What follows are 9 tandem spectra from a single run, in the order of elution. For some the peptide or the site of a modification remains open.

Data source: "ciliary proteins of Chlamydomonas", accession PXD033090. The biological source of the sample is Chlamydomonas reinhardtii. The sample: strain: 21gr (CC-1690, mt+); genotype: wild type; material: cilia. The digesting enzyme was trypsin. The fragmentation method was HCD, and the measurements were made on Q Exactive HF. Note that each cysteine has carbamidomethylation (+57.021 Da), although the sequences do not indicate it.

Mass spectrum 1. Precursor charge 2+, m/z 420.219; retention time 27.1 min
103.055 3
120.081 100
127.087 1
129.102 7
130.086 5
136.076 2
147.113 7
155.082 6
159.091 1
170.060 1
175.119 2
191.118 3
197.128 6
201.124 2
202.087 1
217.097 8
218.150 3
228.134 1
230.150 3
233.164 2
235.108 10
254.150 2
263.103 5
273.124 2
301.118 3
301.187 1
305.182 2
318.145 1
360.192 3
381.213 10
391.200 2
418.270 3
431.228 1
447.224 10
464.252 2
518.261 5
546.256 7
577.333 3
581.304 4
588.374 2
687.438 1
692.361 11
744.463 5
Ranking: unassigned

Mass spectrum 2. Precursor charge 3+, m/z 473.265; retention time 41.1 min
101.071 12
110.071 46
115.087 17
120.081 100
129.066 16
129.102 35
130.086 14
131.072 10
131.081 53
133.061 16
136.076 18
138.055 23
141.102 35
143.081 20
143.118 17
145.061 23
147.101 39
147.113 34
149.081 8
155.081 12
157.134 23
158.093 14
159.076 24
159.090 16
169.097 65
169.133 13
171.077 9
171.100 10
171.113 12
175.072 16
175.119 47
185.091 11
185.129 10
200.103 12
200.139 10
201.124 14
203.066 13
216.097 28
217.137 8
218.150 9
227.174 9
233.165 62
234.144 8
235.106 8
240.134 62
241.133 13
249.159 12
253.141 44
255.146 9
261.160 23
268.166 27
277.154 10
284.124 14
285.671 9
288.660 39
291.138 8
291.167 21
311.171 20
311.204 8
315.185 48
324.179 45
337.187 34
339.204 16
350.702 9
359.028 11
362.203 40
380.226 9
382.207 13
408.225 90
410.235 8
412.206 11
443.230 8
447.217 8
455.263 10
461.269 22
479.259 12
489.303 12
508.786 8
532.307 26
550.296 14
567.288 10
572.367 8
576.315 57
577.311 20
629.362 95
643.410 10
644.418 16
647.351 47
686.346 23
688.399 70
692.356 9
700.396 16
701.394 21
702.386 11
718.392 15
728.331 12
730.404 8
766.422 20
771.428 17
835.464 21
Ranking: unassigned

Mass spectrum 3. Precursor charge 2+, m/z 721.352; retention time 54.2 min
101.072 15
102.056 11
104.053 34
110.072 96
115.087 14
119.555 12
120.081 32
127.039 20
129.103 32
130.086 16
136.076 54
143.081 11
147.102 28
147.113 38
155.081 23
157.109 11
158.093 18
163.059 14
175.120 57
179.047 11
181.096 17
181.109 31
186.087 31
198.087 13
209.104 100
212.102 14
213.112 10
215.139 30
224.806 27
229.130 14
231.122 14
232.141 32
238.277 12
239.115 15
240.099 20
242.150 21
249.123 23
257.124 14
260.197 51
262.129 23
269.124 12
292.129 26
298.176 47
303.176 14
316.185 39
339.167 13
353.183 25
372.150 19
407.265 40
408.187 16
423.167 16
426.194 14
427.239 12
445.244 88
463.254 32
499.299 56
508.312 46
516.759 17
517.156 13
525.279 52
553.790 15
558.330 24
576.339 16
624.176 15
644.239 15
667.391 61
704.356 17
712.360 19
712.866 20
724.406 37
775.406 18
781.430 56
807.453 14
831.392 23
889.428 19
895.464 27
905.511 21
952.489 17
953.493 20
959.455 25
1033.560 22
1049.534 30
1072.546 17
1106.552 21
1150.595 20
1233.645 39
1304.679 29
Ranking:
#1 FGMGPGNGGPAPVQR - 0.99
PTMs: none; Monoisotopic mass: 1440.6932 Da; From protein: Alpha-tubulin N-acetyltransferase (CHLRE_07g345150v5, A0A2K3DKX5); Position in protein: 452-466; Species: Chlamydomonas reinhardtii
Ion assignments:
imm. Q: 101.07
imm. M: 104.05
imm. F: 120.08
y1-H2O: 157.11
y1-NH3: 158.09
y1: 175.12
int(GPG): 212.10
int(PGN): 269.12
y2: 303.18
y4: 499.30
y11-NH3^2: 516.76
y11^2: 525.28
y12^2: 553.79
b7-NH3: 644.24
y6: 667.39
parent-H2O^2: 712.36
parent-H2O^2 iso1: 712.87
y7: 724.41
y8: 781.43
y9: 895.46
y10: 952.49
y10 iso1: 953.49
y11: 1049.53
y12: 1106.55

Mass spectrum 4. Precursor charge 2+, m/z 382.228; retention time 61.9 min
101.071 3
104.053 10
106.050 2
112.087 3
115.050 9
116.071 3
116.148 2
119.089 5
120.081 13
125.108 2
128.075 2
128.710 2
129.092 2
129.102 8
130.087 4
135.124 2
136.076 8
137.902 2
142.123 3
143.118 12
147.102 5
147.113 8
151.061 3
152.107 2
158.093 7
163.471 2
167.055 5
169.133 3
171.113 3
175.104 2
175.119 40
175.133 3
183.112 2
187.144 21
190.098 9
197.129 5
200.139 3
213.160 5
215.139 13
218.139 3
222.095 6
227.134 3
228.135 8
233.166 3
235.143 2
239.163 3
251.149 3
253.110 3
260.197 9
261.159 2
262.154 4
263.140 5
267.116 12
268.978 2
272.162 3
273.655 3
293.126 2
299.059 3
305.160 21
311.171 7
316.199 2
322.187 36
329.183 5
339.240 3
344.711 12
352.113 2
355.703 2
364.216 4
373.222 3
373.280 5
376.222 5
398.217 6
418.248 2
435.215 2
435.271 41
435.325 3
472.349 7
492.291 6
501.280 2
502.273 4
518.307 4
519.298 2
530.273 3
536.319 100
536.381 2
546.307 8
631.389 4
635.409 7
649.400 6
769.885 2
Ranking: unknown

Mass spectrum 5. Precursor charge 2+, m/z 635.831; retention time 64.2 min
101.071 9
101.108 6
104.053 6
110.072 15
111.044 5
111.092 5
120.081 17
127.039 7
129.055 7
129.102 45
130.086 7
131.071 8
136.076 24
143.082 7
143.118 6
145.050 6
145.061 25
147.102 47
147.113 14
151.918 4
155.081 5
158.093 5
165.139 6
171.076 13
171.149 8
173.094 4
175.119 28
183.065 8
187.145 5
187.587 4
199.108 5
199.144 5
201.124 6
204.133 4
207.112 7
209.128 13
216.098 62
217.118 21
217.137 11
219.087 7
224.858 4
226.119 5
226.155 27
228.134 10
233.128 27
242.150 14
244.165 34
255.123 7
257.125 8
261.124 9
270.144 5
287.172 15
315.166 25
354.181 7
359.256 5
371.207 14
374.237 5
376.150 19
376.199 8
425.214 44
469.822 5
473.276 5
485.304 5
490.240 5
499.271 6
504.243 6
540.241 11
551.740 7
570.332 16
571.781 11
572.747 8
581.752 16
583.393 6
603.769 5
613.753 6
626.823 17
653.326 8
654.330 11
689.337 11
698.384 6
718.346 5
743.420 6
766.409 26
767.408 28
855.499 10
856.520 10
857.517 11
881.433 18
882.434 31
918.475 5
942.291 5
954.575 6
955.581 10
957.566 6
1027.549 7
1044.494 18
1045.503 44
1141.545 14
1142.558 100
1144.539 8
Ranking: none found
Seems to contain ions of: KPYDLLDYSR, charge 2, m/z 635.33; its peaks: y1 175.12, b2 226.16, y3 425.21, b4 504.24, y4 540.24, y5 653.33, y6 766.41, y7 881.43, y8 1044.49, y9 1141.55

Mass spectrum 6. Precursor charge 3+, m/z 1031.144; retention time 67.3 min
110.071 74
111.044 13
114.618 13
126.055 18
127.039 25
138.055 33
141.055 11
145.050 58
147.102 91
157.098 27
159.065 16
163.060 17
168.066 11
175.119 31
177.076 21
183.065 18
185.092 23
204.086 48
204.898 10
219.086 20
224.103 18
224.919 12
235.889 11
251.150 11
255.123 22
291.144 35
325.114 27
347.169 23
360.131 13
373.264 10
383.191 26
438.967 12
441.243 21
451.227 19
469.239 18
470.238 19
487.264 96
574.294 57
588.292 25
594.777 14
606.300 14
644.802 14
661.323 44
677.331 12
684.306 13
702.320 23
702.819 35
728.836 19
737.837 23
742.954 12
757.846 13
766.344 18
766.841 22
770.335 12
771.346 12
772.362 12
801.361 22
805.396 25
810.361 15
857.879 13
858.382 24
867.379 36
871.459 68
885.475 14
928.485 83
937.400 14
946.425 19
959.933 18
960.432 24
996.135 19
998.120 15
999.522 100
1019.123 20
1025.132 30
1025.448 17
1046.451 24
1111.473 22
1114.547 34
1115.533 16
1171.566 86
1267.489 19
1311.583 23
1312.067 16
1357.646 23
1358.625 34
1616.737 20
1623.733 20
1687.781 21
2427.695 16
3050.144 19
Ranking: none found

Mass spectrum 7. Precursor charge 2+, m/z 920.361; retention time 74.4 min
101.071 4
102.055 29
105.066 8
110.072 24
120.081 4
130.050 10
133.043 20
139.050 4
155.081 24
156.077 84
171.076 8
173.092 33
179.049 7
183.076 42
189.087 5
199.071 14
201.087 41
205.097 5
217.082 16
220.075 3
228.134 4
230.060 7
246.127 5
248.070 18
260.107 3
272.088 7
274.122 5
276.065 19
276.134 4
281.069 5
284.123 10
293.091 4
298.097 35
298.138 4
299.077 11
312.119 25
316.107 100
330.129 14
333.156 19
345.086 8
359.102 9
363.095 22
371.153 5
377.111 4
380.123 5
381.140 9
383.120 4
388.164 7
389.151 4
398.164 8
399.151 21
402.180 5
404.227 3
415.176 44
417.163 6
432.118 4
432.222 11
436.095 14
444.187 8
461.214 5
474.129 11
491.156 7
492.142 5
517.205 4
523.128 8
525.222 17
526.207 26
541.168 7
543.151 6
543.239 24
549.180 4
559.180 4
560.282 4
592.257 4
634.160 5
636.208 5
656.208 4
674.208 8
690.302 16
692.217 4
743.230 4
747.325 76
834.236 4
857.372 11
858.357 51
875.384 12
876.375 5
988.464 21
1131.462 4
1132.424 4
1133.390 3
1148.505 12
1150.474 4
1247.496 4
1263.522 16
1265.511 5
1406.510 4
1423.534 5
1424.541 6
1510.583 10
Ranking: no peptide assigned

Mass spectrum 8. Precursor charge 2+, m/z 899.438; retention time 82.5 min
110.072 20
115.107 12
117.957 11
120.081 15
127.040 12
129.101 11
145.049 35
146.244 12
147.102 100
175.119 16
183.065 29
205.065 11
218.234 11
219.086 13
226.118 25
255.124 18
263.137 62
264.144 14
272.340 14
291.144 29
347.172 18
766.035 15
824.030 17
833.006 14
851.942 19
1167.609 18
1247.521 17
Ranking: unassigned

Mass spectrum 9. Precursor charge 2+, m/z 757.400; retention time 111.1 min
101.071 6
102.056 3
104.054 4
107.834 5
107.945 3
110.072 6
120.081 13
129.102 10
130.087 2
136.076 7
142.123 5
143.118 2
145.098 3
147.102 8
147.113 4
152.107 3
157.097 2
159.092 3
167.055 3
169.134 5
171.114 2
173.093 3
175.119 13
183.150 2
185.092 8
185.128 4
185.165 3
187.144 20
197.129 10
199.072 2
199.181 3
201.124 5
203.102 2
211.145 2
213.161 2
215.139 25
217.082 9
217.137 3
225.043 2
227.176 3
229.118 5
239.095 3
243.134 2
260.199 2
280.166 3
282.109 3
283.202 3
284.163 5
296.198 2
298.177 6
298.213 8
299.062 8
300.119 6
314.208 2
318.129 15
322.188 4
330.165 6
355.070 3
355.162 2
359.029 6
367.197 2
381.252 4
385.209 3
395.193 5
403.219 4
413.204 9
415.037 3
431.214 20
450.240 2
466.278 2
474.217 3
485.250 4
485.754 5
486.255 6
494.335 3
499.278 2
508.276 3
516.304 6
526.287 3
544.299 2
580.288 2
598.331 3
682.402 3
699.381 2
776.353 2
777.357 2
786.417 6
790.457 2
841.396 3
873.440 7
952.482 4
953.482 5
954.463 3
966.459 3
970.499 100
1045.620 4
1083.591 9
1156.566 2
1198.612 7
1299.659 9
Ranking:
#1 LTTDLPSSTLYFR - 0.90
PTMs: none; Monoisotopic mass: 1512.7824 Da
Ion assignments:
imm. F: 120.08
imm. Y: 136.08
int(PS-CO): 157.10
y1: 175.12
int(LP-CO): 183.15
int(PS): 185.09
a2: 187.14
b2-H2O: 197.13
int(TD-H2O): 199.07
int(DL-CO): 201.12
int(TT): 203.10
int(LP): 211.15
b2: 215.14
int(TD): 217.08
int(DL): 229.12
b3-H2O: 298.18
int(TTD-H2O): 300.12
int(TTD): 318.13
y2: 322.19
int(TDL): 330.17
int(LPSS): 385.21
a4: 403.22
b4-H2O: 413.20
b4: 431.21
y3: 485.25
y8^2: 485.75
int(PSSTL): 486.26
a5: 516.30
b5-H2O: 526.29
b5: 544.30
y4: 598.33
y5: 699.38
y6: 786.42
y7: 873.44
y8-H2O: 952.48
y8-NH3: 953.48
y8: 970.50
y9: 1083.59
y10: 1198.61
y11: 1299.66